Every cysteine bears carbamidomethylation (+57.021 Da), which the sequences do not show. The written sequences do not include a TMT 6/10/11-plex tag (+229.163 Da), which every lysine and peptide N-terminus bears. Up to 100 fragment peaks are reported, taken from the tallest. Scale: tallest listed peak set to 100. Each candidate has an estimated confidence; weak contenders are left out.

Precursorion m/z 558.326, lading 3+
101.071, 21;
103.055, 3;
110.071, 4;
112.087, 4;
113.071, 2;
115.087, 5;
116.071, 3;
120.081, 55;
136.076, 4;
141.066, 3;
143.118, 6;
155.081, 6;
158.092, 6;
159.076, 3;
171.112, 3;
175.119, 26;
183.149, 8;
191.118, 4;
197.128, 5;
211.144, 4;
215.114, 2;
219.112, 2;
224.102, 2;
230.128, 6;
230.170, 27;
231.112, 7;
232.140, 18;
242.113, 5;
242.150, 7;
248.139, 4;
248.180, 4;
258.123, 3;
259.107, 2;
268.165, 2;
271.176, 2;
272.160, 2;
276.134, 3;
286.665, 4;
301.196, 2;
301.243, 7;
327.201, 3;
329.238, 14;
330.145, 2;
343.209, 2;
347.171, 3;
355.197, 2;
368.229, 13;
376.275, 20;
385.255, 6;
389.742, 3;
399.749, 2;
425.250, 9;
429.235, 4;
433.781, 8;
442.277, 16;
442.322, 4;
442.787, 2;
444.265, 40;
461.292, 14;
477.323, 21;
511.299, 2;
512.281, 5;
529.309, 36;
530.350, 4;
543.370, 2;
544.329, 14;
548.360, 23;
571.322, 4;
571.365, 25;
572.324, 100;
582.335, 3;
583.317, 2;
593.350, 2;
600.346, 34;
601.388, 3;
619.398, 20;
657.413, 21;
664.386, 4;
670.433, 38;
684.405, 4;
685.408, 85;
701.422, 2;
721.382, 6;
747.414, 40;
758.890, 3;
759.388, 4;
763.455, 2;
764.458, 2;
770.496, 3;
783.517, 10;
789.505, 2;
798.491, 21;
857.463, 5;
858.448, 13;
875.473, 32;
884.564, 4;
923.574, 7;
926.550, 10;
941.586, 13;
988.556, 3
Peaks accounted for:
175.119 → y1
385.255 → y3
442.277 → y4
529.309 → y5
600.346 → y6
747.414 → y7
875.473 → y8
988.556 → y9
329.238 → b1
444.265 → b2
572.324 → b3
685.408 → b4
798.491 → b5
926.550 → b6
158.092 → y1-NH3
271.176 → y2-NH3
368.229 → y3-NH3
425.250 → y4-NH3
511.299 → y5-H2O
512.281 → y5-NH3
582.335 → y6-H2O
583.317 → y6-NH3
857.463 → y8-H2O
858.448 → y8-NH3
429.235 → y8-H2O++
301.243 → a1
544.329 → a3
657.413 → a4
770.496 → a5
141.066 → int AS-H2O
155.081 → int GP
159.076 → int AS
183.149 → int PL-CO
191.118 → int FA-CO
211.144 → int PL
219.112 → int FA
224.102 → int SGP-H2O
242.113 → int SGP
242.150 → int QL
248.139 → int QF-CO
268.165 → int GPL
276.134 → int QF
347.171 → int QFA
355.197 → int SGPL
101.071 → immonium Q
112.087 → immonium R-NH3
120.081 → immonium F
230.170 → intact tag
Peptide: VDQLIQFASGPLR
Reliability: 99%
Other contenders: none
Elemental formula: C73[13C]4H126N19[15N]O21
Matched intensity: 68%
Backbone bonds with an ion: 11 of 12
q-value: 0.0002
From protein: Uncharacterized protein (LOC100534459, I3JKA2)
Protein positions: 731-743
Stretches of unproven order: P11-L12
Probably co-isolated: VLEVITGIAATK (3+), giving y1 376.275, b2 442.322, y2 477.323, y3 548.360, b3 571.365, y4 619.398, b4 670.433, b5 783.517, y6 789.505, b6 884.564, b7 941.586

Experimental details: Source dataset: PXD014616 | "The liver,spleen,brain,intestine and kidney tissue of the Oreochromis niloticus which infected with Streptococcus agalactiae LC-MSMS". Sample from Oreochromis niloticus niloticus. Tissue lysis in urea/SDS, reduction, alkylation, trypsin digestion, TMT labelling, pooling, high-pH reversed-phase fractionation, then nanoLC C18 with Q Exactive MS/MS (m/z 350-1300). Conditions of this sample: fraction: 10. Protease used: trypsin. Fragmentation by HCD; spectra measured on Q Exactive.